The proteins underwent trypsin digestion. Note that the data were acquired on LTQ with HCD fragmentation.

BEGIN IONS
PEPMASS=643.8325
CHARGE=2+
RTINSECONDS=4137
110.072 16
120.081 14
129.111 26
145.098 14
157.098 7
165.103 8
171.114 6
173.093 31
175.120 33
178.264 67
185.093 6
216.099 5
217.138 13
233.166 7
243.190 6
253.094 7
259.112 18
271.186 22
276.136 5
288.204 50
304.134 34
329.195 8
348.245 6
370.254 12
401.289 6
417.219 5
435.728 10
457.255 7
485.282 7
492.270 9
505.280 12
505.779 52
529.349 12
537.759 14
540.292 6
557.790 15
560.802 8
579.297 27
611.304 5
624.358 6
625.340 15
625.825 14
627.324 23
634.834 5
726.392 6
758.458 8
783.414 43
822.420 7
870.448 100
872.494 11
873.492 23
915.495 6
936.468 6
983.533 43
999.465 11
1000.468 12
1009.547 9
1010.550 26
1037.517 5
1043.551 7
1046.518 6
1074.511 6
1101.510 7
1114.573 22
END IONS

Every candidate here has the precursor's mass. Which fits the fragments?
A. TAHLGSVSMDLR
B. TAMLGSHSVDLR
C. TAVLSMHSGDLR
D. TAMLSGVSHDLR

TAMLSGVSHDLR, choice D.

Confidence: almost certain, 99%
Fragment matches:
mz,ion
110.07,imm H
145.10,a2
157.10,internal GV
173.09,b2
175.12,y1
253.09,internal HD
276.14,a3
288.20,y2
304.13,b3
417.22,b4
435.73,y8(2+)
492.27,y9(2+)
540.29,y4
557.79,y10(2+)
627.32,y5
634.83,p-18(2+)
726.39,y6
783.41,y7
870.45,y8
983.53,y9
999.47,b10
1000.47,b10 M+1
1114.57,y10